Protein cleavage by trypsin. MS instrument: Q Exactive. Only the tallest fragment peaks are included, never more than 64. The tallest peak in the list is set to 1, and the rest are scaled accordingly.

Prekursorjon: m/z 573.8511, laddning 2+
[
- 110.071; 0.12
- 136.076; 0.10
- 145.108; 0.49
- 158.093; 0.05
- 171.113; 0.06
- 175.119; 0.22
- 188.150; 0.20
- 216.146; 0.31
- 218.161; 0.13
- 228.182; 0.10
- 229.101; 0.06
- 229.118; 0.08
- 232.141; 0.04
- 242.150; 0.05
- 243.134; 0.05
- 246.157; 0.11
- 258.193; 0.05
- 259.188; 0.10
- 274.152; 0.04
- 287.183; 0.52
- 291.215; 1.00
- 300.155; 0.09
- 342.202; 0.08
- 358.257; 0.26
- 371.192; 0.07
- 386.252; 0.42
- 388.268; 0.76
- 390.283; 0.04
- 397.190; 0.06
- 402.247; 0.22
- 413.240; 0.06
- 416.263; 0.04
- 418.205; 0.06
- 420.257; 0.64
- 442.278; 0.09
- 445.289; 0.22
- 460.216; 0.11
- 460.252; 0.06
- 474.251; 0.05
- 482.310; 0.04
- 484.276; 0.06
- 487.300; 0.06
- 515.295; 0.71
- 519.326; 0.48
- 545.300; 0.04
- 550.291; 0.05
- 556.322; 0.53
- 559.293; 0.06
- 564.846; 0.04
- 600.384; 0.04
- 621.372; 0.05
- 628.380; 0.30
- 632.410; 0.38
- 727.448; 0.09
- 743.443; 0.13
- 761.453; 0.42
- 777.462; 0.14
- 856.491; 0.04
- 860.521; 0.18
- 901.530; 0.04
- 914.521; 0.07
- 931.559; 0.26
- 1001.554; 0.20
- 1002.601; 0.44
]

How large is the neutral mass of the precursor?
1145.688 Da = 2 × (m/z − 1.00728).

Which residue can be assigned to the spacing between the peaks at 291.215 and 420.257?
Between the peaks lies a gap of 129.042, matching glutamate (E), for which the residue mass is 129.043.

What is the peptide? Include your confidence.
(+144.10)-AAVELVEK(+144.10)
Certainty: 99%

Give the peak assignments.
| m/z | ion |
|---|---|
| 145.108 | cleaved tag |
| 171.113 | AV internal |
| 188.150 | a1 |
| 216.146 | b1 |
| 229.118 | VE internal |
| 243.134 | EL internal |
| 259.188 | a2 |
| 287.183 | b2 |
| 291.215 | y1 |
| 300.155 | AVE internal |
| 342.202 | VEL internal |
| 358.257 | a3 |
| 386.252 | b3 |
| 402.247 | y2-H2O |
| 413.240 | AVEL internal |
| 420.257 | y2 |
| 487.300 | a4 |
| 515.295 | b4 |
| 519.326 | y3 |
| 564.846 | parent-H2O²⁺ |
| 600.384 | a5 |
| 628.380 | b5 |
| 632.410 | y4 |
| 727.448 | b6 |
| 743.443 | y5-H2O |
| 761.453 | y5 |
| 856.491 | b7 |
| 860.521 | y6 |
| 931.559 | y7 |

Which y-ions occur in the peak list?
y1, y2, y3, y4, y5, y6 and y7.

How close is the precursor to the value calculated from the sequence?
The calculated m/z comes out at 573.8523, for an error of -2.0 ppm.

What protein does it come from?
Monofunctional C1-tetrahydrofolate synthase, mitochondrial (Mthfd1l, Q3V3R1), residues 205 to 212.